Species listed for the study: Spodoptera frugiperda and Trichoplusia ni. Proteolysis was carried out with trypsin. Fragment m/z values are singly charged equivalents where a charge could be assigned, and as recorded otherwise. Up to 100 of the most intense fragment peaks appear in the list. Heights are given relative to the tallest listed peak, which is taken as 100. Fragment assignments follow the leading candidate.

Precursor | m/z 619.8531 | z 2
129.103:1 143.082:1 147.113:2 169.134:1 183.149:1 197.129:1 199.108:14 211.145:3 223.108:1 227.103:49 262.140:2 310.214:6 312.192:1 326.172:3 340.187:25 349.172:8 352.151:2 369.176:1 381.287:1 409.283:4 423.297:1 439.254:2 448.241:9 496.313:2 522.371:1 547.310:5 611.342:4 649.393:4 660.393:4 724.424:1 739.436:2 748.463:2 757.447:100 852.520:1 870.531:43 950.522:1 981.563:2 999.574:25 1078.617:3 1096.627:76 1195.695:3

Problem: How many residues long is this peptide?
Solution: 11 residues in total.

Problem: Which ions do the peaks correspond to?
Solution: 147.113 is y1, 262.140 is y2, 349.172 is y3, 448.241 is y4, 547.310 is y5, 660.393 is y6, 757.447 is y7, 870.531 is y8, 999.574 is y9, 1096.627 is y10, 143.082 is b1, 369.176 is b3, 129.103 is y1-H2O, 739.436 is y7-H2O, 852.520 is y8-H2O, 981.563 is y9-H2O, 1078.617 is y10-H2O, 611.342 is p-NH3++, 183.149 is LP-CO internal, 199.108 is PE-CO internal, 211.145 is LP internal, 227.103 is PE internal, 310.214 is PLV internal, 340.187 is PEL internal, 409.283 is PLVV internal, 423.297 is LPLV internal, 496.313 is PLVVS internal, 649.393 is PELPLV internal

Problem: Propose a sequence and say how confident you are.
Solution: (+43.01)-VPELPLVVSDK, very likely

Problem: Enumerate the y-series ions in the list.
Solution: y1, y2, y3, y4, y5, y6, y7, y8, y9 and y10.